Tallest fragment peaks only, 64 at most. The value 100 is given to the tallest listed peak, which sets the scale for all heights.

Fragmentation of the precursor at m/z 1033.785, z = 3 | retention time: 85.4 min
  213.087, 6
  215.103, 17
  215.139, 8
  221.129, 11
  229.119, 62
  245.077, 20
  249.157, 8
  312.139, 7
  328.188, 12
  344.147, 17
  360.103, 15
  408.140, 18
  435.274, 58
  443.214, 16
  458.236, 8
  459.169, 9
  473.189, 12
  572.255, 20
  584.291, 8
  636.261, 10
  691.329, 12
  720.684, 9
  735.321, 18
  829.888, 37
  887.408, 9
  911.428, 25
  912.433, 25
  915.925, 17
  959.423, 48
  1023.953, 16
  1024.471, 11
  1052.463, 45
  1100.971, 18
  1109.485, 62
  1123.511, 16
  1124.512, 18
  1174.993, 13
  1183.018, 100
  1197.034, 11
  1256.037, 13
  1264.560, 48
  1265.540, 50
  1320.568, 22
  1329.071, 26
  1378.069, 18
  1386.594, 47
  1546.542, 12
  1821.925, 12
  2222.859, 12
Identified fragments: 435.274 = y3; 911.428 = y7; 1123.511 = y9; 829.888 = y13^2+; 887.408 = y14^2+; 915.925 = y15^2+; 959.423 = y16^2+; 1023.953 = y17^2+; 1052.463 = y18^2+; 1109.485 = y19^2+; 1183.018 = y20^2+; 1264.560 = y21^2+; 1329.071 = y22^2+; 1386.594 = y23^2+; 229.119 = b2; 328.188 = b3; 443.214 = b4; 572.255 = b5; 735.321 = b6; 1100.971 = y19-NH3^2+; 1256.037 = y21-NH3^2+; 1320.568 = y22-NH3^2+; 1378.069 = y23-NH3^2+; 213.087 = int PD; 215.103 = int VD; 245.077 = int DE; 344.147 = int VDE; 408.140 = int DEY; 912.433 = y7 isotope; 1124.512 = y9 isotope
Peptide call: DLVDEYFNGESGDMFTRPDETMDLFR - 99%
Formula: C134H195N33O48S2 | Intensity explained: 79% | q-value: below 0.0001 | Measured neutral mass: 3098.333 Da | Stretches of unproven order: D1-L2, M14-R17, P18-D19, E20-D23, L24-R26

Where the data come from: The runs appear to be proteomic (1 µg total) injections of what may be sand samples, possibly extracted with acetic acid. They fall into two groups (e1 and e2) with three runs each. Digest: trypsin. The data were collected using HCD fragmentation.